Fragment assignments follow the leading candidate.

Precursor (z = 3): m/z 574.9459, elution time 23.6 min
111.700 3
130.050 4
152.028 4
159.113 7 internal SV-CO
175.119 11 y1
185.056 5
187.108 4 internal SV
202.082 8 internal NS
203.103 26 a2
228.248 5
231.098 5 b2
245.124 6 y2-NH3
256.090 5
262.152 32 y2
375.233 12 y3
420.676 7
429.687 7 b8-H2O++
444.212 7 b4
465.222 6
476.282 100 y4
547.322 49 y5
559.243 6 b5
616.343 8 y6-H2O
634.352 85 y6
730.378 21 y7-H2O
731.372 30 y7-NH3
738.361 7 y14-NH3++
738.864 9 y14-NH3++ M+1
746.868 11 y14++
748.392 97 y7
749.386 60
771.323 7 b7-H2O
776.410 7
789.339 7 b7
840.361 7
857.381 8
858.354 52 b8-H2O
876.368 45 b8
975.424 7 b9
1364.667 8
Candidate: TEGRDQ(+0.98)TSVNSATLSR 99%
Monoisotopic mass: 1721.8180 Da | Share of listed intensity explained: 84% | Neutral mass: 1721.816 Da | Order taken from the database: T1-E2, G3-R4, Q6-T7

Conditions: The sample derives from Homo sapiens. The peptides come from proteins digested with trypsin. Fragmentation used: HCD.